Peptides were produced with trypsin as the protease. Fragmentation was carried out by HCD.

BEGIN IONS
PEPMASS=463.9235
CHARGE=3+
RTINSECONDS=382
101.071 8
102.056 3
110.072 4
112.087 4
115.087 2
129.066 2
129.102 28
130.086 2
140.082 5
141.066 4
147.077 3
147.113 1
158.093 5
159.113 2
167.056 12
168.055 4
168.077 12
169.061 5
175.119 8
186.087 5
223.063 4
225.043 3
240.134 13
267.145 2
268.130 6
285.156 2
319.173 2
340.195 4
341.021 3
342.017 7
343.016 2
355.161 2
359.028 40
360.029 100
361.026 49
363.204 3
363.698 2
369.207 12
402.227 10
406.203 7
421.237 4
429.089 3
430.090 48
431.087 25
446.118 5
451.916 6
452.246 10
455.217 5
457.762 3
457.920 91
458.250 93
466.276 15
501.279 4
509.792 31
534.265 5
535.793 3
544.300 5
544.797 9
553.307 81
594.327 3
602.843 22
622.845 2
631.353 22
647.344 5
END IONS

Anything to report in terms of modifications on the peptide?
Negative.

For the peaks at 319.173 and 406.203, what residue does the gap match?
Delta = 87.030; match: serine (S) (residue mass 87.032).

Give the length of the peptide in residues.
A total of 13 residues.

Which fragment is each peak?
101.07 is a1+, 112.09 is immonium R-NH3, 158.09 is a2+, 168.08 is b2-H2O+, 169.06 is b2-NH3+, 175.12 is y1+, 186.09 is b2+, 267.15 is b3-H2O+, 268.13 is b3-NH3+, 285.16 is b3+, 319.17 is y3+, 355.16 is b4-NH3+, 363.20 is b7-H2O++, 363.70 is b7-NH3++, 369.21 is y10+++, 402.23 is y7++, 406.20 is y4+, 421.24 is y12+++, 457.76 is y8-NH3++, 457.92 is p-H2O+++, 458.25 is p-NH3+++, 466.28 is y8++, 501.28 is y9-NH3++, 509.79 is y9++, 534.27 is y5+, 544.30 is y10-H2O++, 544.80 is y10-NH3++, 553.31 is y10++, 594.33 is y11-NH3++, 602.84 is y11++, 622.85 is y12-NH3++, 631.35 is y12++, 647.34 is y6+

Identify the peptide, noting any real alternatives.
QGVSSKRLQSSGR
P(correct): 99%